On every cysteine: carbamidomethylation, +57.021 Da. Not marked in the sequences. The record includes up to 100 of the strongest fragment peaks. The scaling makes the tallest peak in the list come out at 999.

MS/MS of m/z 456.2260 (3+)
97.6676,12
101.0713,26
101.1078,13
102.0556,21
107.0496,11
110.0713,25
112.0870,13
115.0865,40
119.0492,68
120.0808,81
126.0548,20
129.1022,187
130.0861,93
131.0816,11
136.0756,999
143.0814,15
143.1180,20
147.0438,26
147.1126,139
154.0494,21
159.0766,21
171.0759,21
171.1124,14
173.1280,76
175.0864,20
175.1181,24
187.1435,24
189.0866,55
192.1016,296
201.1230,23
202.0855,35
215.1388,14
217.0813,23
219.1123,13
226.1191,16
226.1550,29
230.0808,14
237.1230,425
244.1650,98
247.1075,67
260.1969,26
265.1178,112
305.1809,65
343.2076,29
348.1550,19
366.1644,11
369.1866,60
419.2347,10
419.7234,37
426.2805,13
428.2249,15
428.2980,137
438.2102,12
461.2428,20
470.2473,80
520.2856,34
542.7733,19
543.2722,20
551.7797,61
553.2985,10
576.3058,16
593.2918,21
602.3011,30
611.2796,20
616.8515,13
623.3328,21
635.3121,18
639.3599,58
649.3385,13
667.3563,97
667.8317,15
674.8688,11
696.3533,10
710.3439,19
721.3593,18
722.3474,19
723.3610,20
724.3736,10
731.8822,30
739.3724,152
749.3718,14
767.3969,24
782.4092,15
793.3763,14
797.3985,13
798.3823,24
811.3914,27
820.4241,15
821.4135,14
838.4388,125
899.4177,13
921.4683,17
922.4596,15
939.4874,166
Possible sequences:
1) YTYTVYRDGTK | 0.99
Modified residues: none
Molecular formula: C62H91N15O20
Monoisotopic mass: 1365.6565 Da
Precursor mass error: -0.2 ppm
Intensity explained: 62%
Neutral mass: 1365.656 Da
Specificity: one end was not made by the enzyme
Order not shown by the fragments: R7-D8, G9-T10
Peak annotations:
imm K 101.1078
imm R-NH3 112.0870
y1-H2O+ 129.1022
y1-NH3+ 130.0861
int(GT-CO) 131.0816
imm Y 136.0756
y1+ 147.1126
int(GT) 159.0766
int(TV-CO) 173.1280
int(TV) 201.1230
a2+ 237.1230
b2-H2O+ 247.1075
b2+ 265.1178
y3+ 305.1809
int(TYT-H2O) 348.1550
int(TYT) 366.1644
y7++ 419.7234
y8-H2O++ 461.2428
y8++ 470.2473
int(TVYR) 520.2856
y9-H2O++ 542.7733
y9-H2O++ M+1 543.2722
y9++ 551.7797
y5+ 576.3058
y10-H2O++ 593.2918
y10++ 602.3011
y6-H2O+ 721.3593
y6-NH3+ 722.3474
y6+ 739.3724
y7-H2O+ 820.4241
y7-NH3+ 821.4135
y7+ 838.4388
y8-H2O+ 921.4683
y8-NH3+ 922.4596
y8+ 939.4874

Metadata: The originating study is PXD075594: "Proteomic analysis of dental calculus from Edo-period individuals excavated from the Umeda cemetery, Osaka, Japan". Calculus (<10 mg) decalcified with EDTA (Tryps-IN protocol); EDTA supernatant and washed pellet fractions digested with trypsin and Lys-C, C18 StageTip cleanup; LC-MS/MS on Orbitrap Q Exactive Plus. Experimental condition: organism: Homo sapiens; material: dental calculus (archaeological). Proteolysis was carried out with trypsin. Data were collected with HCD fragmentation on Q Exactive Plus.